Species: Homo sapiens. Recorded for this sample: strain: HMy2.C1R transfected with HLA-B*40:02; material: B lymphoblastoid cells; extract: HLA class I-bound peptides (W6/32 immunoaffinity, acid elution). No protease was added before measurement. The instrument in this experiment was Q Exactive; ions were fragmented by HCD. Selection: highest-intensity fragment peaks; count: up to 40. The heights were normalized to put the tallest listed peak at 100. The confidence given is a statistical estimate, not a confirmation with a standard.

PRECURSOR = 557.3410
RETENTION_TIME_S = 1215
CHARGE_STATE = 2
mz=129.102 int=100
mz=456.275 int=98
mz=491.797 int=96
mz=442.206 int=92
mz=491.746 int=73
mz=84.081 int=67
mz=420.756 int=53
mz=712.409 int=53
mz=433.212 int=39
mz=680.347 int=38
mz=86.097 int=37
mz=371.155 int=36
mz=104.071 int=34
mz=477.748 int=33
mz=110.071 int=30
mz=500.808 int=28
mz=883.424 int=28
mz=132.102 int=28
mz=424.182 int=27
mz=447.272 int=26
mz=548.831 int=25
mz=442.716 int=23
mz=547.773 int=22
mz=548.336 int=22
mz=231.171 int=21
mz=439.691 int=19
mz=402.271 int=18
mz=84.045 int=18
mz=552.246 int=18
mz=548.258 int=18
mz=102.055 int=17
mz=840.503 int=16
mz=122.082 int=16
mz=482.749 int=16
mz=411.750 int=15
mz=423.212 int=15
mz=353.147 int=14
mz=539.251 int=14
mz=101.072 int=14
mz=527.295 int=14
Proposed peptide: REIQGKKAAL
P(correct): 99%
Formula: C48H88N16O14; Precursor error: +0.8 ppm; Explained intensity: 45%; Bonds covered: 5 of 9; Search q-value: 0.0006; Source protein: Splicing factor 3B subunit 1 (SF3B1, O75533); Taxon: Homo sapiens; Observed mass: 1112.667 Da
Marked peaks:
132.102: y1
402.271: y4
527.295: b4
712.409: b6
840.503: b7
420.756: b7++
456.275: b8++
491.797: b9++
411.750: b7-H2O++
447.272: b8-H2O++
548.336: p-H2O++
548.831: p-NH3++
84.045: Imm-E-H2O
84.081: Imm-K-NH3
86.097: Imm-L/I
101.072: Imm-Q
102.055: Imm-E